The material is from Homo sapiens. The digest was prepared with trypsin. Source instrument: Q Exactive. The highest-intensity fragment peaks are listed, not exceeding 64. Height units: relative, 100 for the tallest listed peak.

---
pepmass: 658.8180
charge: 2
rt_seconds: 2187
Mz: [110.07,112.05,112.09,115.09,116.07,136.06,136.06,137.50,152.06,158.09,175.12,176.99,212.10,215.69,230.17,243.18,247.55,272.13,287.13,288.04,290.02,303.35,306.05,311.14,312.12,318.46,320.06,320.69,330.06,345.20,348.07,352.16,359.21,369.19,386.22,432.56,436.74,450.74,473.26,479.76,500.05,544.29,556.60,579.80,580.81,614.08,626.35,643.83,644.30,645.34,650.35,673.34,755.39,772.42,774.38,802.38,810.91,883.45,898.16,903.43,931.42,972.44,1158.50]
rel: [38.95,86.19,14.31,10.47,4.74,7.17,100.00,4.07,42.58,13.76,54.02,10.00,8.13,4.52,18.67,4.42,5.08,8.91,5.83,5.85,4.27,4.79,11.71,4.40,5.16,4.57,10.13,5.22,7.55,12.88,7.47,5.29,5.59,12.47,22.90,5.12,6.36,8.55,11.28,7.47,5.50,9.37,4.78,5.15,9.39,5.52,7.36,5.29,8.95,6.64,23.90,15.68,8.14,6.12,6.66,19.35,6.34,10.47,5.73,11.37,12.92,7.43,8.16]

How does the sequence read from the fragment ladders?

Taking the precursor at m/z 658.8180 with its charge of 2+, we get a neutral mass of 1315.621 Da.

Reading from the C-terminal end, the y series starts at water plus a proton (19.018):
y1 175.12: +156.10 = R
y3 386.22: +211.10 = maybe N + P; order not shown
y5 644.30: +258.08 = possibly E + E
y ion 972.44: +328.14 = a stretch of undetermined residues
Difference between MH+ and the last y ion: 344.19 = D with the terminal +229.16

b ladder (N-terminus first), start = proton (1.007):
b1 345.20: +344.19 = D with the terminal +229.16
b2 473.26: +128.06 = Q
b3 544.29: +71.03 = A
b4 673.34: +129.05 = E
b5 802.38: +129.04 = E
b6 931.42: +129.04 = E
MH+ minus water minus the last b ion: 367.20 = a stretch of undetermined residues

So far the sequence reads (tmt)-DQAEEE[gap 211.10]R, with masses in place of the unread parts.

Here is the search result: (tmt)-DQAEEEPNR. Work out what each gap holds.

PN accounts for the 211.10 gap (calc. 211.096).
The peptide's calculated mass is 1315.621 Da.

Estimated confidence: 0.99
Peak assignments: 112.09 imm. R-NH3, 158.09 y1-NH3, 175.12 y1, 230.17 cleaved tag, 272.13 y2-NH3, 345.20 b1, 369.19 y3-NH3, 386.22 y3, 473.26 b2, 544.29 b3, 644.30 y5, 645.34 a4, 673.34 b4, 774.38 a5, 802.38 b5, 903.43 a6, 931.42 b6, 972.44 y8